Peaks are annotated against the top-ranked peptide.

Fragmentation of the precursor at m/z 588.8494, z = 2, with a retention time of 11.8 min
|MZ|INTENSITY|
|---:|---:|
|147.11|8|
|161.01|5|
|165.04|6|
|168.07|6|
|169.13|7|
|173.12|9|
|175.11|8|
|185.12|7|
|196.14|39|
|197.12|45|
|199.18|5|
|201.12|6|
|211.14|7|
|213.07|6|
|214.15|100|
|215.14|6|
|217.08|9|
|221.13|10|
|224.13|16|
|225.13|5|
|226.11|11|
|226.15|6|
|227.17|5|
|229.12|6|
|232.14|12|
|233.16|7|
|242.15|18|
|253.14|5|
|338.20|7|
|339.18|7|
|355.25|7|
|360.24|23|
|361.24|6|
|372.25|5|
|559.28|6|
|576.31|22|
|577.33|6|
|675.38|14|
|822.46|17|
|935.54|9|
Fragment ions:
mz,ion
232.14,y2
360.24,y3
576.31,y5
675.38,y6
822.46,y7
935.54,y8
242.15,b2
559.28,y5-NH3
225.13,b2-NH3
214.15,a2
Top hit: QLIFVTDKGR [0.99]
Modifications: none | Theoretical neutral mass: 1175.6663 Da | Mass error: +15.3 ppm | Matched intensity: 45% | Bond coverage: 6 of 9 | Neutral mass: 1175.684 Da | Residues the ladder does not order: Q1-L2, T6-D7, G9-R10

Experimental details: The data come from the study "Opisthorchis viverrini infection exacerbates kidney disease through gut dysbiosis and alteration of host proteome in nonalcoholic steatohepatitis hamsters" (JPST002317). The study asks how a high-fat high-fructose (HFF) diet combined with Opisthorchis viverrini liver fluke infection affects kidney disease through gut microbiome and host proteome changes in hamsters. Hamsters were fed a normal or HFF diet, with or without O. viverrini infection, for three months. Host proteins in feces were profiled by label-free LC-MS/MS, with three injections per sample. Protease for the digest: trypsin.